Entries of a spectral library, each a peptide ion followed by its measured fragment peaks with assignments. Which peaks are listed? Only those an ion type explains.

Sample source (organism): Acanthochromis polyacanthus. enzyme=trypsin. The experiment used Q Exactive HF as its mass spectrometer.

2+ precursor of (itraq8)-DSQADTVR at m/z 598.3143
101.071 4 Imm-Q
112.088 16 Imm-R-NH3
157.109 3 y_1-H2O
158.094 18 y_1-NH3
175.119 100 y_1
257.160 3 y_2-NH3
375.236 57 y_3
392.244 3 a_1
420.236 45 b_1
507.275 4 b_2
561.299 3 y_5
635.330 10 b_3
706.367 4 b_4
776.389 49 y_7
821.395 29 b_5
904.430 8 b_6-H2O
922.436 10 b_6
Probability correct: 99%